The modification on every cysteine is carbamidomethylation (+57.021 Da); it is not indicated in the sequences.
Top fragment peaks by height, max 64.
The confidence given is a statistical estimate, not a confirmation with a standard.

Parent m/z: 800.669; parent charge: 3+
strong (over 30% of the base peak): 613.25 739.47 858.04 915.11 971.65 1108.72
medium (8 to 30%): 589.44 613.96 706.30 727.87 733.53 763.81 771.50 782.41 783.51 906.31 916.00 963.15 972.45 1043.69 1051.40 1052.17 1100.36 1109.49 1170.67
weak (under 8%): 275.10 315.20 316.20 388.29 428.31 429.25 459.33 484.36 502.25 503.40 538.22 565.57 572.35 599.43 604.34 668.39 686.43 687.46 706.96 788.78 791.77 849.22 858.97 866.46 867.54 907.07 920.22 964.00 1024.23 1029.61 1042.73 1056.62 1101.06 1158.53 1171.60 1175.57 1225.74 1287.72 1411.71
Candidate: AINCLNSTDGEPCNECHICK[Label:13C(6)15N(2)] [secure]
Formula: C87[13C]6H150N28[15N]2O36S4
Calculated mass: 2398.9854 Da
Share of listed intensity explained: 63%
Backbone bonds with an ion: 10 of 19
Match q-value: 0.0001
From protein: DNA-directed DNA polymerase (dnaX, A0A0H3K6D2)
Protein's organism: Staphylococcus aureus
Observed mass: 2398.985 Da
Residues whose order the peaks leave open: A1-I2, S7-T8, G10-E11, P12-H17, C19-K20
Assigned peaks: y2 = 315.20 | y3 = 428.31 | b4 = 459.33 | b5 = 572.35 | y9(2+) = 613.25 | b6-H2O = 668.39 | b6 = 686.43 | y11(2+) = 706.30 | y18-H2O(3+) = 733.53 | y18(3+) = 739.47 | y12(2+) = 763.81 | y14(2+) = 858.04 | y15-NH3(2+) or y15-H2O(2+) = 906.31 | y15(2+) = 915.11 | y16(2+) = 971.65 | b18(2+) = 1043.69 | y17(2+) = 1051.40 | y18(2+) = 1108.72 | b11 = 1175.57 | y11 = 1411.71

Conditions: Organism(s): Staphylococcus aureus subsp. aureus str. Newman. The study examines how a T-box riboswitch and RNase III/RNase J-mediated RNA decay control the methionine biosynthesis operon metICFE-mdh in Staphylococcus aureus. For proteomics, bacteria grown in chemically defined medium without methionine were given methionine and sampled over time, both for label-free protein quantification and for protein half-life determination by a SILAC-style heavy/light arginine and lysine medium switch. Experimental condition: strain: Newman; material: cells; medium: chemically defined medium without methionine; treatment: methionine addition after methionine deprivation; dose: 10 mM methionine. enzyme=trypsin. Fragment tolerance: 0.5 m/z.